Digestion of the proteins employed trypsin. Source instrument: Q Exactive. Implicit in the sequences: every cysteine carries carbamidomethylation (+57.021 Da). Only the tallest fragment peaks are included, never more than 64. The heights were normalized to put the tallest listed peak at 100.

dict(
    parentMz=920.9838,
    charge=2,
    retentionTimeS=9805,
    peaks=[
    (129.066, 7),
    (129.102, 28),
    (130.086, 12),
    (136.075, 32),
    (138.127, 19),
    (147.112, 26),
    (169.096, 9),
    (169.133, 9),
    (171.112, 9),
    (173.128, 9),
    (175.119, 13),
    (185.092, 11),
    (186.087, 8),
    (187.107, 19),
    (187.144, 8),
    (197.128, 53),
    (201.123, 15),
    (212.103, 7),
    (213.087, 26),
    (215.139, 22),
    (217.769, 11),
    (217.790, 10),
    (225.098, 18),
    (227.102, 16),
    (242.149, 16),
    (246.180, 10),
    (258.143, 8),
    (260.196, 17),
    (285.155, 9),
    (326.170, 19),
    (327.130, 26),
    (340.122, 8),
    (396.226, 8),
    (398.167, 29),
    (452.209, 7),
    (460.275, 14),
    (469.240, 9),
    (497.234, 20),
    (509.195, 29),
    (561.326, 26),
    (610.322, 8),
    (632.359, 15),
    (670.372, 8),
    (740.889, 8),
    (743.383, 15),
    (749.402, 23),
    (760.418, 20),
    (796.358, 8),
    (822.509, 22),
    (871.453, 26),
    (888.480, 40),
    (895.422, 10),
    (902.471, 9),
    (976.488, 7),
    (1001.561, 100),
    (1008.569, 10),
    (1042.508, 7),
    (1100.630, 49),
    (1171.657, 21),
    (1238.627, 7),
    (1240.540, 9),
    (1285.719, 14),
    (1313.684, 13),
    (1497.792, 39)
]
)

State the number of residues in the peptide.
A total of 17 residues.

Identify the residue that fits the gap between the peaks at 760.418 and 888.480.
Observed difference: 128.062. Matching residue: glutamine (Q). Residue mass: 128.059.

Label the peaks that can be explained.
y(1) 147.112; y(2) 260.196; y(4) 460.275; y(5) 561.326; y(6) 632.359; y(7) 760.418; y(8) 888.480; y(9) 1001.561; y(10) 1100.630; y(11) 1171.657; y(12) 1285.719; y(14) 1497.792; y(14) 2+ 749.402; b(2) 215.139; y(1)-H2O 129.102; y(1)-NH3 130.086; y(7)-NH3 743.383; y(8)-NH3 871.453; y(14)-NH3 2+ 740.889; b(2)-H2O 197.128; b(3)-H2O 326.170; a(2) 187.144; int AV 171.112; int PD-CO 185.092; int NA 186.087; int PD 213.087; int EP 227.102; int IQ 242.149; int NAV 285.155; int PDN 327.130; int PDNA 398.167; int PDNAV 497.234; int PDNAVI 610.322

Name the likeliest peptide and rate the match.
1. LTEPDNAVIQQATAELK (confidence 0.99)